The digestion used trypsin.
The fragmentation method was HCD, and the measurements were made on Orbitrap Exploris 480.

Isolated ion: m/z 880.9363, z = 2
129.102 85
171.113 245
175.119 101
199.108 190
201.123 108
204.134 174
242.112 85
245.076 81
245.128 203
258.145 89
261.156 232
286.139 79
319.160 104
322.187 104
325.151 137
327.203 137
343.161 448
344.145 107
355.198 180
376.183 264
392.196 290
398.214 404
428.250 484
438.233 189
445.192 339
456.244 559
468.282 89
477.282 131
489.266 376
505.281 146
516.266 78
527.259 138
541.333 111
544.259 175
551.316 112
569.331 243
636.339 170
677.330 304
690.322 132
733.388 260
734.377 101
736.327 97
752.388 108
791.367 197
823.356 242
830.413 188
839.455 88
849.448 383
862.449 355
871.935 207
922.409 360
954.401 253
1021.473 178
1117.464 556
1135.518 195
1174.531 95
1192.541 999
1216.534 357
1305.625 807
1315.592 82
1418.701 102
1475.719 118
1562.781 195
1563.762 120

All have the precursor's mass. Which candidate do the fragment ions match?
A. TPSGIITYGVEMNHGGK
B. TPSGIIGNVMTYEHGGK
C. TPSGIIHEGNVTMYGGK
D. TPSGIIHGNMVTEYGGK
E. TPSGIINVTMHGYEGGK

Choose B, TPSGIIGNVMTYEHGGK. Matched b and y ions per candidate: 14 for A, 20 for B, 13 for C, 13 for D and 13 for E.

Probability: 99%
Peaks accounted for: 204.134 y(2) | 261.156 y(3) | 398.214 y(4) | 527.259 y(5) | 690.322 y(6) | 791.367 y(7) | 922.409 y(8) | 1021.473 y(9) | 1135.518 y(10) | 1192.541 y(11) | 1305.625 y(12) | 1418.701 y(13) | 1475.719 y(14) | 830.413 y(16)^2 | 199.108 b(2) | 286.139 b(3) | 343.161 b(4) | 456.244 b(5) | 569.331 b(6) | 839.455 b(9) | 129.102 y(1)-H2O | 1174.531 y(11)-H2O | 325.151 b(4)-H2O | 438.233 b(5)-H2O | 551.316 b(6)-H2O | 171.113 a(2) | 258.145 a(3) | 428.250 a(5) | 541.333 a(6) | 871.935 p-H2O^2 | 242.112 int(PSG) | 355.198 int(PSGI) | 468.282 int(PSGII)